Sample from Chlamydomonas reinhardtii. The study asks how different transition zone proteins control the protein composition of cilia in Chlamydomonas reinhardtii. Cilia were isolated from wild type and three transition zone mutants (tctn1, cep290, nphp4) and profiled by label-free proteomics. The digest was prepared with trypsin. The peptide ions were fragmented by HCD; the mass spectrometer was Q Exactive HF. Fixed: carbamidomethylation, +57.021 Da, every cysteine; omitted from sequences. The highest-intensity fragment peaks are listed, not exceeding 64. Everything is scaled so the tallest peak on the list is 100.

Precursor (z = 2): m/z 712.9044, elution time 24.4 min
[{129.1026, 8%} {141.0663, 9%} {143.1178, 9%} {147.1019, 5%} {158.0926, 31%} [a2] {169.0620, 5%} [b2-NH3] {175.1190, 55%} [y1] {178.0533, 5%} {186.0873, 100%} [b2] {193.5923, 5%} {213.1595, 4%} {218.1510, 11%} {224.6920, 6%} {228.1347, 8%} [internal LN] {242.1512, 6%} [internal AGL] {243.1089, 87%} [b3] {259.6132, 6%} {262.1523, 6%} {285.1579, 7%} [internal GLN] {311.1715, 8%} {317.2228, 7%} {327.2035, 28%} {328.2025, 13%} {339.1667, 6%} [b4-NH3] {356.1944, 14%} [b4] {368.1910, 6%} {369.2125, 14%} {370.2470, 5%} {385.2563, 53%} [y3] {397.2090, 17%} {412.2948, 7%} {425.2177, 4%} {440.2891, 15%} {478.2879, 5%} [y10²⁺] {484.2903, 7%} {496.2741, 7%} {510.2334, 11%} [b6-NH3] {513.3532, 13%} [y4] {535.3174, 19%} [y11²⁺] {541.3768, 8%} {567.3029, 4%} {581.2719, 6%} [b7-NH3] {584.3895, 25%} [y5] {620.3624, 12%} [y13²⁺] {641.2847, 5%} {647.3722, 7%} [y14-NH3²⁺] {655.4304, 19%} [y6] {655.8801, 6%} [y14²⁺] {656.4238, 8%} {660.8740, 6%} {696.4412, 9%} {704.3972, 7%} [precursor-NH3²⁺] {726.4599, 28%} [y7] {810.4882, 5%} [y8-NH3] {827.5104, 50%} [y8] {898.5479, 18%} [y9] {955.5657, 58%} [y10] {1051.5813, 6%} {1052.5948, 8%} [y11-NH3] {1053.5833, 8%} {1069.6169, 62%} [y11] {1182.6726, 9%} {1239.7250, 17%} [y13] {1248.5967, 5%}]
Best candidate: NAGLNGATAAAKPLR
Chance of being right: 0.99
Molecular formula: C60H105N21O19
Precursor mass error: +3.3 ppm
Intensity explained: 73%
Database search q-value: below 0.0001
Order not shown by the fragments: P13-L14